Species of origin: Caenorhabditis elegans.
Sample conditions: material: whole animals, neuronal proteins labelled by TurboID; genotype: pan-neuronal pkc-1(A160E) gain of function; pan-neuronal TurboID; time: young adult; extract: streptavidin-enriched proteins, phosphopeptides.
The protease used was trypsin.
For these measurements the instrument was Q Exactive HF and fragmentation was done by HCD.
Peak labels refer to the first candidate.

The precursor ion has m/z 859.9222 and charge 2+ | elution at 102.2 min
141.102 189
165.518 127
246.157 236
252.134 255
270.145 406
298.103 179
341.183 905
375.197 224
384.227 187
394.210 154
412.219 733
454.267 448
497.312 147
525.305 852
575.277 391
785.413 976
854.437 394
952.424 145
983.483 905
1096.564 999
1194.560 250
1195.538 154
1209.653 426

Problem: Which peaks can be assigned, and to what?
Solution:
  246.157 y2
  375.197 y3
  575.277 y5
  785.413 y7
  952.424 y8
  1194.560 y10
  270.145 b3
  341.183 b4
  412.219 b5
  525.305 b6
  854.437 y8-98
  983.483 y9-98
  1096.564 y10-98
  1209.653 y11-98
  252.134 b3-18
  394.210 b5-18
  141.102 a2
  384.227 a5
  497.312 a6
  454.267 internal PTAAL

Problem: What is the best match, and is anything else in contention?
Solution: APTAALLES(ph)PIAEEAR
Assignment confidence: 0.99
Other contenders: none in contention

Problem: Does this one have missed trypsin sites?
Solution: The peptide contains none.